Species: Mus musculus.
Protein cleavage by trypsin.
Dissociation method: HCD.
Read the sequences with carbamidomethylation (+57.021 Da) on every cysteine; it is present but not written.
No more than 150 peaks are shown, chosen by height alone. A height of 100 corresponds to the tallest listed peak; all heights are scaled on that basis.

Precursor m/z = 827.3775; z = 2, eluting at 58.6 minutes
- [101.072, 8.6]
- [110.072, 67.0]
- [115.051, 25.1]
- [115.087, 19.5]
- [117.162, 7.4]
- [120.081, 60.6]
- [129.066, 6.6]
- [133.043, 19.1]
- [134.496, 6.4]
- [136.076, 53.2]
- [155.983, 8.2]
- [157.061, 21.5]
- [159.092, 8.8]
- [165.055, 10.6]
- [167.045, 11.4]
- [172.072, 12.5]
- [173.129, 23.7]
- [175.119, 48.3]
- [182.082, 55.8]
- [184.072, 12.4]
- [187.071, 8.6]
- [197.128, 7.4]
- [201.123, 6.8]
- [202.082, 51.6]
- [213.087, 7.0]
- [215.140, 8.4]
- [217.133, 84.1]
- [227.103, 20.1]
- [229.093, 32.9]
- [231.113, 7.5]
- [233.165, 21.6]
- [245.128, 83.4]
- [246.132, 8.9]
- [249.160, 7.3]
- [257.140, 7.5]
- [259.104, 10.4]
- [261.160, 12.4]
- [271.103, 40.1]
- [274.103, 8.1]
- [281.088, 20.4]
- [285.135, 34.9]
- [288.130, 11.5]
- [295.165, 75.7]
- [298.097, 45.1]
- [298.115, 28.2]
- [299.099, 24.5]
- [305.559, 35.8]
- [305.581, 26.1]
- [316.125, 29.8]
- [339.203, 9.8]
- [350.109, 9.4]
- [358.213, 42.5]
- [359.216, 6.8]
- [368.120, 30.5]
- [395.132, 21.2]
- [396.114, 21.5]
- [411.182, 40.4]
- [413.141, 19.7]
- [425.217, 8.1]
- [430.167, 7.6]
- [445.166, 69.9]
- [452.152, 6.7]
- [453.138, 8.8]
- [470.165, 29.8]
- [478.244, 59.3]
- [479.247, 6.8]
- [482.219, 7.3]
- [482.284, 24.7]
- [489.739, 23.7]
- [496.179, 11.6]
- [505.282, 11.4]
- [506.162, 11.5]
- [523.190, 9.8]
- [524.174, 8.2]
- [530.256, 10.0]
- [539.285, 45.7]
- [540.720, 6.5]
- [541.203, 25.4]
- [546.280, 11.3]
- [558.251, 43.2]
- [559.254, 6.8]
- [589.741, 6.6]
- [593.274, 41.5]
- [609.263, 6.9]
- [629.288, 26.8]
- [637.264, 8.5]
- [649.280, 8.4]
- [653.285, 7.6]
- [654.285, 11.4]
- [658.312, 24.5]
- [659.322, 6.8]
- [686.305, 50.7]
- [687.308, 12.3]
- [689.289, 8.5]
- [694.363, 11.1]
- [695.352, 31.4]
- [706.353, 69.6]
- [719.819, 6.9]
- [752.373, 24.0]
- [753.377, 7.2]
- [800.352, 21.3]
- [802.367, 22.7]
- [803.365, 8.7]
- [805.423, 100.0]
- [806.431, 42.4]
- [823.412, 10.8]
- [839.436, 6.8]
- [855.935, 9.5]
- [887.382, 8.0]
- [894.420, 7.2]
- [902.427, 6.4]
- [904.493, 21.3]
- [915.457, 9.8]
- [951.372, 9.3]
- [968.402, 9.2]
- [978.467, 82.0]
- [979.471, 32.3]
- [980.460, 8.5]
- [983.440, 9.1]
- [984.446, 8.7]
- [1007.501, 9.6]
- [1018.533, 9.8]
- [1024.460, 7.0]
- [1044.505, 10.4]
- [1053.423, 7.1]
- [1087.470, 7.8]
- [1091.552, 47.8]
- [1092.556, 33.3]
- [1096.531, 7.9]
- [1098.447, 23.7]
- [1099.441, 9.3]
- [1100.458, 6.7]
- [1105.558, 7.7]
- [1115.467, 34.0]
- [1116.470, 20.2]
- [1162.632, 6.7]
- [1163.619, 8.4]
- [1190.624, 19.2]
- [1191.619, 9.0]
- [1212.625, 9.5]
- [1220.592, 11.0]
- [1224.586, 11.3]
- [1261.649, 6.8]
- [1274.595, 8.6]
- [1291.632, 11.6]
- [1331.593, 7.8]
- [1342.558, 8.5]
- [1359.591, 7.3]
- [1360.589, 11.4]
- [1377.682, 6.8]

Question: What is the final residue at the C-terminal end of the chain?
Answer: Tyrosine (Y)

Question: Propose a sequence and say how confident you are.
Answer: GGNSNGALCHFPFLY (confident, 99%)

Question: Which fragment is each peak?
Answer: 182.08 (y1) | 295.17 (y2) | 539.29 (y4) | 823.41 (y6) | 983.44 (y7) | 1096.53 (y8) | 1224.59 (y10) | 115.05 (b2) | 229.09 (b3) | 316.13 (b4) | 430.17 (b5) | 968.40 (b10) | 1115.47 (b11) | 1359.59 (b13) | 298.12 (b4-H2O) | 413.14 (b5-NH3) | 470.17 (b6-NH3) | 541.20 (b7-NH3) | 654.29 (b8-NH3) | 951.37 (b10-NH3) | 1098.45 (b11-NH3) | 1342.56 (b13-NH3) | 288.13 (a4) | 1087.47 (a11) | 1331.59 (a13) | 259.10 (int. GNS) | 358.21 (int. PFL) | 411.18 (int. LCH) | 445.17 (int. CHF) | 482.22 (int. ALCH) | 505.28 (int. FPFL) | 558.25 (int. LCHF) | 110.07 (imm H) | 120.08 (imm F) | 133.04 (imm C(cam)) | 136.08 (imm Y) | 359.22 (int. PFL isotope) | 559.25 (int. LCHF isotope) | 984.45 (y7 isotope) | 1099.44 (b11-NH3 isotope) | 1116.47 (b11 isotope) | 1360.59 (b13 isotope)